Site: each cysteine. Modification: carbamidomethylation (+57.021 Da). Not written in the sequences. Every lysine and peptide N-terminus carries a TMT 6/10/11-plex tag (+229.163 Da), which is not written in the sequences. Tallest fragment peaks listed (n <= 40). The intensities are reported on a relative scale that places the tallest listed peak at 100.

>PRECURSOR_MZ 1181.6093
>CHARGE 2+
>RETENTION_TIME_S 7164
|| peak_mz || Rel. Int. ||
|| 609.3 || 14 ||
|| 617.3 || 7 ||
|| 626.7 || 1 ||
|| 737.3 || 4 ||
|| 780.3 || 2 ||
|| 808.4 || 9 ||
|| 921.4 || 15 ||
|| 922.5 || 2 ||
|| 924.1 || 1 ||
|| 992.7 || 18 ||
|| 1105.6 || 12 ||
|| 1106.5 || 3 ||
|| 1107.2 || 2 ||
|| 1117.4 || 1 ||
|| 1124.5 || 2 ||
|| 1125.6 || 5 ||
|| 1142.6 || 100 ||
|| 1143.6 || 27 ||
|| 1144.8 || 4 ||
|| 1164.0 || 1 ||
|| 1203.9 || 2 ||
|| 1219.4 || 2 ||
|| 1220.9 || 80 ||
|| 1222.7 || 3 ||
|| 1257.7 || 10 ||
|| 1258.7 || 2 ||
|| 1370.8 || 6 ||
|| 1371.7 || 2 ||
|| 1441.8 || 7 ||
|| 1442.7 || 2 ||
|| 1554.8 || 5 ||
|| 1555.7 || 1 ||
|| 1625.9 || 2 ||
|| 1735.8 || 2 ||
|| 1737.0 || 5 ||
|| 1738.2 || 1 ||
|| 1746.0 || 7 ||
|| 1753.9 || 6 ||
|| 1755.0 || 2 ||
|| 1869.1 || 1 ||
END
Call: TYDQALAIDPANQDLLESR, high
Mods: only the fixed ones; Bond coverage: 8 of 18; Source protein: Hsp70-Hsp90 organizing protein 2 (PAPYR_10873, A0ABQ8U510); Observed mass: 2361.204 Da; Order not fixed by the main ion series: T1-D3, P10-D14, L15-R19
Marked peaks: 1142.6 is y10; 1220.9 is b9; 1143.6 is y10 M+1; 992.7 is b7; 921.4 is b6; 609.3 is b3; 1105.6 is b8; 1257.7 is y11; 808.4 is b5; 617.3 is y5; 1441.8 is y13; 1746.0 is b14; 1753.9 is y16; 1737.0 is y16-NH3; 1554.8 is y14; 1125.6 is y10-NH3; 737.3 is b4; 1106.5 is b8 M+1; 1755.0 is y16 M+1; 1625.9 is y15; 1124.5 is y10-H2O; 922.5 is b6 M+1; 1258.7 is y11 M+1; 1442.7 is y13 M+1; 1555.7 is y14 M+1; 1738.2 is y16-NH3 M+1

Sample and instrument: Taxon: Paratrimastix pyriformis. Conditions of this sample: material: cells; tmt channels: differential centrifugation subcellular fractions (LOPIT). Protein digestion was performed with trypsin. Fragment spectra were generated by CID and measured on Orbitrap Fusion. The fragment scans are low resolution (about ±0.5 m/z).